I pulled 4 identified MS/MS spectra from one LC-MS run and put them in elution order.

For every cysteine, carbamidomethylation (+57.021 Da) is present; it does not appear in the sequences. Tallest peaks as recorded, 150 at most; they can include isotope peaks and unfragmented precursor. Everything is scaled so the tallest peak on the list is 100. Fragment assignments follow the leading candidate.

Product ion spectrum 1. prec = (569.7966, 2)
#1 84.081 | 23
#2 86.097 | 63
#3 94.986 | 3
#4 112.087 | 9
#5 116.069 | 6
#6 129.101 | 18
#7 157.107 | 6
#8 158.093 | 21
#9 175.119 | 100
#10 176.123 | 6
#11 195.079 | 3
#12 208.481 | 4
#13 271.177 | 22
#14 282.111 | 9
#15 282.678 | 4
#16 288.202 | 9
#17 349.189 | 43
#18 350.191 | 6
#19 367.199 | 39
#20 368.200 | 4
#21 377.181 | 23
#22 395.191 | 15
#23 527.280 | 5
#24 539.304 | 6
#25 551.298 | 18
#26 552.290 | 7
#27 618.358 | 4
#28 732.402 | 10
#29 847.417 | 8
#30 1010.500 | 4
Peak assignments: y1 +R (175.119), y2 +L (288.202), y6 (618.358), y7 +N (732.402), y8 +D (847.417), y9 +Y (1010.500), y1-18 (157.107), y1-17 (158.093), y2-17 (271.177), immonium K-17 (84.081), immonium L/I (86.097), immonium R-17 (112.087), y1 M+1 (176.123)
Proposed peptide: KYDNGTTALR, secure, 99%
Calculated monoisotopic mass: 1137.5778 Da
Mass error: +0.7 ppm
Protein: Cell division ATP-binding protein FtsE (ftsE, Q8DQH4)

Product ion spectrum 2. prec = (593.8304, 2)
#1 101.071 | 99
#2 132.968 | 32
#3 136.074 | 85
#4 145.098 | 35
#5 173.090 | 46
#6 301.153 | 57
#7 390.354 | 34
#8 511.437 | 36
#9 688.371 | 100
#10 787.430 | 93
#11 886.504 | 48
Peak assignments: y7 (688.371), y8 +V (787.430), y9 +V (886.504), b2 +TA (173.090), b3 +Q (301.153), a2 (145.098), immonium Q (101.071)
Proposed peptide: TAQVVATGQGVR, probable, 90%
Calculated monoisotopic mass: 1185.6466 Da
Mass error: -0.3 ppm
Protein: Co-chaperonin GroES (groES, Q97NV3)

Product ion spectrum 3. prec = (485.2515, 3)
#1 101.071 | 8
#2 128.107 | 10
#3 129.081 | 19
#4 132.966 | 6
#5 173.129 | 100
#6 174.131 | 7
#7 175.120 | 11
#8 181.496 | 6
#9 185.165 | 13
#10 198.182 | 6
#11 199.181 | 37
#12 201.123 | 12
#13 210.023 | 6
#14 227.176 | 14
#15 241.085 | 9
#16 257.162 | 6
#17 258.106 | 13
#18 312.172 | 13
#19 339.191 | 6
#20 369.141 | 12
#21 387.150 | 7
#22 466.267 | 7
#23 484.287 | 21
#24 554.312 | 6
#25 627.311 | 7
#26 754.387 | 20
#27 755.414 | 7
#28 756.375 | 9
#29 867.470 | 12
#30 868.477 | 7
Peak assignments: y4 (554.312), y6 +AE (754.387), y7 +L (867.470), y10^2+ +EEQ (627.311), b2 +SI (201.123), a2 (173.129), int. EQ (258.106), int. EEQ (387.150), immonium Q (101.071), a2 M+1 (174.131), y7 M+1 (868.477)
Proposed peptide: SIEEQLAENHRK, probable, 90%
Calculated monoisotopic mass: 1452.7321 Da
Mass error: +0.4 ppm
Protein: GTP diphosphokinase (relA, A0A0H2UR16)

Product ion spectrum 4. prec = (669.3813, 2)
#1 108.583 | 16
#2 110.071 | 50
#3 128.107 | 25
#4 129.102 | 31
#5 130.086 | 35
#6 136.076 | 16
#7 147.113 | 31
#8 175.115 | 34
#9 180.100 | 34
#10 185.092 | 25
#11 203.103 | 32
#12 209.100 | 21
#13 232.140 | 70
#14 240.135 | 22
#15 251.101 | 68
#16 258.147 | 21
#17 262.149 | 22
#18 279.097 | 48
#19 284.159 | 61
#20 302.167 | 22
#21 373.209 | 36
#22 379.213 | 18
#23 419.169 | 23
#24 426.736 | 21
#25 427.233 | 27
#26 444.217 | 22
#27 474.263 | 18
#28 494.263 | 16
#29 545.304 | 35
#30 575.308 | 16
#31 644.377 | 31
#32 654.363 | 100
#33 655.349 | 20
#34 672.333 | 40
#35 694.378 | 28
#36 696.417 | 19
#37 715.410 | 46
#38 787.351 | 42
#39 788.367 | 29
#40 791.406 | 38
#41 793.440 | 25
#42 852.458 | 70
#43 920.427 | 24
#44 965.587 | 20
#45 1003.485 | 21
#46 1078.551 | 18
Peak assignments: y1 +K (147.113), y4 +QAQ (474.263), y5 +A (545.304), y6 +V (644.377), y7 +A (715.410), y8 +H (852.458), y8^2+ (426.736), b2 +TT (203.103), b3 +V (302.167), b4 +A (373.209), b7 +LHA (694.378), y1-18 (129.102), y1-17 (130.086), y2-17 (258.147), b2-18 (185.092), b3-18 (284.159), immonium H (110.071)
Proposed peptide: TTVALHAVAQAQK, secure, 99%
Calculated monoisotopic mass: 1336.7463 Da
Mass error: +1.3 ppm
Protein: Protein RecA (recA, P0A451)

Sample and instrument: Taxonomy: Streptococcus pneumoniae TIGR4. Experimental condition: strain: TIGR4; material: purified 70S ribosome; extract: in-gel trypsin digest, three gel slices. The proteins had been digested by trypsin. Measured on Q Exactive HF.